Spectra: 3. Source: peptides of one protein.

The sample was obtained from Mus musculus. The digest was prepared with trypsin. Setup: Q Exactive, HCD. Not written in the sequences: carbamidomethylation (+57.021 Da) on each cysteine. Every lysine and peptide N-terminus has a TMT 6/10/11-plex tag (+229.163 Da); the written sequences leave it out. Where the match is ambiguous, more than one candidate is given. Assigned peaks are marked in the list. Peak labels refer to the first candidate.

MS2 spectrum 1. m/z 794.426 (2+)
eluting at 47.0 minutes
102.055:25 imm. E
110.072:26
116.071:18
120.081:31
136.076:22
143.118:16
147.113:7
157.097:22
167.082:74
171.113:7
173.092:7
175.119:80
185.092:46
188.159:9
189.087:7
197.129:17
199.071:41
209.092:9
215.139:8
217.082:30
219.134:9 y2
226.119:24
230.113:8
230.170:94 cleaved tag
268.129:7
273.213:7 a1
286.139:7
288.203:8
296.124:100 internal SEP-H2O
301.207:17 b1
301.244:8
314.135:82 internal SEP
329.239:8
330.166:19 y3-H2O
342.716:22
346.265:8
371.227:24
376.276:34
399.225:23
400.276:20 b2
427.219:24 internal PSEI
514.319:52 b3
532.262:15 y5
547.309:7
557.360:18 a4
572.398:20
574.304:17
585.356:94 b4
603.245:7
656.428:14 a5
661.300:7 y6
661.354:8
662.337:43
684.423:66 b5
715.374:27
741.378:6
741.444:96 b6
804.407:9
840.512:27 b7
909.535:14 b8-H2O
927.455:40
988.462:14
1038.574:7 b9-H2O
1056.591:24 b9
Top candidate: AVNAVGVSEPSEIS
How sure: 0.99
Runners-up: -

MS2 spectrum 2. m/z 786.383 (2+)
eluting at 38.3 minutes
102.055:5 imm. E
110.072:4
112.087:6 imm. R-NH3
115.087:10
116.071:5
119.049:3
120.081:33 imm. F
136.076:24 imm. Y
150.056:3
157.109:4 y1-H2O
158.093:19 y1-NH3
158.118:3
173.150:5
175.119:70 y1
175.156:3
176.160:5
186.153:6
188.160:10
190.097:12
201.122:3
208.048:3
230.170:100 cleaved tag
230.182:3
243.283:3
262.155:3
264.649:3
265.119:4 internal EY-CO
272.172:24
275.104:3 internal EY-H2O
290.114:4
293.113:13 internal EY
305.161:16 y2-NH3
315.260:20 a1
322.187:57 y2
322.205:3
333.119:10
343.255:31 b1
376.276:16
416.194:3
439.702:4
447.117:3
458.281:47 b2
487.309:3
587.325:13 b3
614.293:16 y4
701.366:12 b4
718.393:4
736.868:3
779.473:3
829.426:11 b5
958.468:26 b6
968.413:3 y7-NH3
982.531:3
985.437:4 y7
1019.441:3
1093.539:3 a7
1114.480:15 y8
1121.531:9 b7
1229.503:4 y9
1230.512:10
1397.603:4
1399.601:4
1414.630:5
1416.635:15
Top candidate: LDENQEYEFR
How sure: 0.99
Runners-up: -

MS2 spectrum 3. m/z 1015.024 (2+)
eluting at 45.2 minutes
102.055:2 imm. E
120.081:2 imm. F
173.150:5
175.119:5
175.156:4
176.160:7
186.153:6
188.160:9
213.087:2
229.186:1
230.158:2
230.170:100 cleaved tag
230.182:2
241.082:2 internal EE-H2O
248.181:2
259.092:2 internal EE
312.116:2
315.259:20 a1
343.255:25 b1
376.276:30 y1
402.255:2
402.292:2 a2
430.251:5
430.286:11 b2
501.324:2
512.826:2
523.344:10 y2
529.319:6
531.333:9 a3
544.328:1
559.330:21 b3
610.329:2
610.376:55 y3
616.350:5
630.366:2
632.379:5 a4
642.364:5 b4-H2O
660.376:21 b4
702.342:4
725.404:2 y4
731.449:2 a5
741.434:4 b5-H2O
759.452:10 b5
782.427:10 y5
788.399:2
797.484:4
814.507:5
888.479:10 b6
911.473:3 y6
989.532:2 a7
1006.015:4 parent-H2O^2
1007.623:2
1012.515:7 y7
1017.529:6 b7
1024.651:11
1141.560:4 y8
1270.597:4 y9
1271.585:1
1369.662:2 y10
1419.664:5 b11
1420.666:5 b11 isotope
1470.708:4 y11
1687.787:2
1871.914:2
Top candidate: LSETVEETEGN[Deamidated]SFK
How sure: 0.99
Runners-up: -

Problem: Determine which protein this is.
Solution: Titin (Ttn, A2ASS6).